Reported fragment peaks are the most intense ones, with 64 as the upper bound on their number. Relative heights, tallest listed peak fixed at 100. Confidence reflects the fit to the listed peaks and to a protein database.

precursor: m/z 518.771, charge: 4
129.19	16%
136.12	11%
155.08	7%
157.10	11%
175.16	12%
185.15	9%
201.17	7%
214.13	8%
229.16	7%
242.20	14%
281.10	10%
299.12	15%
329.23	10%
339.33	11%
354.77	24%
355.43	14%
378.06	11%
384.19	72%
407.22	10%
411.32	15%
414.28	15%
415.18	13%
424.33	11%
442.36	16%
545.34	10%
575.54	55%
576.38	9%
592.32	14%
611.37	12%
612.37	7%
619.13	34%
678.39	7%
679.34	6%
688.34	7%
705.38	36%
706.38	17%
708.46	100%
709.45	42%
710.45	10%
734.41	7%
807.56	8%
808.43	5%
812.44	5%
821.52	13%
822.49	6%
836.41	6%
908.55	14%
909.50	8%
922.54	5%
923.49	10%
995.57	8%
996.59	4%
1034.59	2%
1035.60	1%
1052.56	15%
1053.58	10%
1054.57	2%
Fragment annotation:
y1	175.16
y5	611.37
y6	708.46
y6^2	354.77
y7	821.52
y8	908.55
y9	995.57
y10	1052.56
y11^2	575.54
y11^3	384.19
y12^2	619.13
b3	407.22
b5	592.32
b6	705.38
b7	836.41
b8	923.49
y1-18	157.10
y10-18	1034.59
b6-17	688.34
y3 or y7^2	411.32
immonium Y	136.12
b6 13C	706.38
y6 13C	709.45
y8 13C	909.50
y9 13C	996.59
y10 13C	1053.58
Best candidate: YKDANIMSPGSSLPSLHVR
Assignment confidence: confident
Mods: none
Formula: C90H146N26O28S
Monoisotopic mass: 2071.0521 Da
Intensity explained: 66%
Backbone bonds with an ion: 12 of 18
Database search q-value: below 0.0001
Protein: Adenomatous polyposis coli protein (Apc, Q61315)
Protein positions: 735-753
Taxon: Mus musculus
Measured neutral mass: 2071.055 Da
Stretches of unproven order: Y1-D3, A4-N5, S15-V18

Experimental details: The sample under study is from Mus musculus. Sample details: strain: TX1072 female embryonic stem cell line or derived clone; material: embryonic stem cell nuclear extract; extract: anti-FLAG immunoprecipitation, on-bead digest. Proteins were digested with trypsin. For these measurements the instrument was Orbitrap Fusion and fragmentation was done by HCD. The fragment scans are low resolution (about ±0.5 m/z).